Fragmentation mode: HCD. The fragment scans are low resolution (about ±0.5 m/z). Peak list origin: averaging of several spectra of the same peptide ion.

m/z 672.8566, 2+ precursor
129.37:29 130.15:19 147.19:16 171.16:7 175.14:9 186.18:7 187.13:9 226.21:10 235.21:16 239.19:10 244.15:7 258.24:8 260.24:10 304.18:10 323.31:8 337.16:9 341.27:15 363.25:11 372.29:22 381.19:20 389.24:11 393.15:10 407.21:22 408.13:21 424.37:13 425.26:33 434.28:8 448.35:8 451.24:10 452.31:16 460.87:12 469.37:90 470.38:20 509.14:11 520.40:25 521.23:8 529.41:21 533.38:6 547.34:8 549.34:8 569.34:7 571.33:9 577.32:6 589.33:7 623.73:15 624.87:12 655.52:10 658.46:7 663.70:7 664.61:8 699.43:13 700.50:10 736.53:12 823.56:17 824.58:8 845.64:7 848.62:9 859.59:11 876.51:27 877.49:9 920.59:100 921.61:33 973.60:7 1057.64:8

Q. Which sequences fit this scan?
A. WTHPSGPLPPQK
Estimated confidence: firm

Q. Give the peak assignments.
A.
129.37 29 ?
130.15 19 ?
147.19 16 y1
171.16 7 ?
175.14 9 ?
186.18 7 ?
187.13 9 ?
226.21 10 ?
235.21 16 ?
239.19 10 ?
244.15 7 ?
258.24 8 y2-NH3
260.24 10 a2
304.18 10 ?
323.31 8 ?
337.16 9 ?
341.27 15 ?
363.25 11 ?
372.29 22 y3
381.19 20 ?
389.24 11 ?
393.15 10 ?
407.21 22 b3-H2O
408.13 21 ?
424.37 13 ?
425.26 33 b3
434.28 8 ?
448.35 8 ?
451.24 10 y4-H2O
452.31 16 y4-NH3
460.87 12 y9++
469.37 90 y4
470.38 20 y4 M+1
509.14 11 ?
520.40 25 ?
521.23 8 ?
529.41 21 y10++
533.38 6 ?
547.34 8 ?
549.34 8 ?
569.34 7 ?
571.33 9 ?
577.32 6 ?
589.33 7 ?
623.73 15 ?
624.87 12 ?
655.52 10 ?
658.46 7 ?
663.70 7 ?
664.61 8 ?
699.43 13 ?
700.50 10 ?
736.53 12 y7
823.56 17 y8
824.58 8 y8 M+1
845.64 7 ?
848.62 9 ?
859.59 11 ?
876.51 27 b8
877.49 9 b8 M+1
920.59 100 y9
921.61 33 y9 M+1
973.60 7 b9
1057.64 8 y10